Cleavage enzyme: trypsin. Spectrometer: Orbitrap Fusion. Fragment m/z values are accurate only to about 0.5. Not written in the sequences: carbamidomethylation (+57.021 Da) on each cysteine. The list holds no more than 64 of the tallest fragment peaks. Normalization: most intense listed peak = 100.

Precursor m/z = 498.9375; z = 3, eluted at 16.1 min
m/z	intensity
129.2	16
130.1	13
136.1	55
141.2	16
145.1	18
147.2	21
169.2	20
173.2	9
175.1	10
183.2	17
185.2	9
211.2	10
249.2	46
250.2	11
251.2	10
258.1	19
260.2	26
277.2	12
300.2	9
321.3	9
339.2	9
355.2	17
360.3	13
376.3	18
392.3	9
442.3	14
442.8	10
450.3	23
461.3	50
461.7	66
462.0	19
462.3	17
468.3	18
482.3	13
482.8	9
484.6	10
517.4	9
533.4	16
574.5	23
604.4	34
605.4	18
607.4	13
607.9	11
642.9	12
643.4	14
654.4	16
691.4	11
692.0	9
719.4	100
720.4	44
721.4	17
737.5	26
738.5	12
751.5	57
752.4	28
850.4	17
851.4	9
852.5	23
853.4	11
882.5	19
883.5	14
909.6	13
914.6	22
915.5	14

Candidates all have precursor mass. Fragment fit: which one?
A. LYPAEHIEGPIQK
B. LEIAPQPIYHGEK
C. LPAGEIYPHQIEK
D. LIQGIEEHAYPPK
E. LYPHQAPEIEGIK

C, that is, LPAGEIYPHQIEK.

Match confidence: very strong, 99%
Ion assignments:
* 129.2 = y(1)-H2O+
* 136.1 = immonium Y
* 147.2 = y(1)+
* 183.2 = a(2)+
* 211.2 = b(2)+
* 321.3 = b(4)-H2O+
* 339.2 = b(4)+
* 376.3 = y(6)++
* 450.3 = b(5)-H2O+
* 461.7 = y(12)+++
* 468.3 = b(5)+
* 517.4 = y(4)+
* 607.4 = y(10)++
* 642.9 = y(11)++
* 654.4 = y(5)+
* 691.4 = y(12)++
* 751.5 = y(6)+
* 752.4 = y(6)+ iso1
* 914.6 = y(7)+
* 915.5 = y(7)+ iso1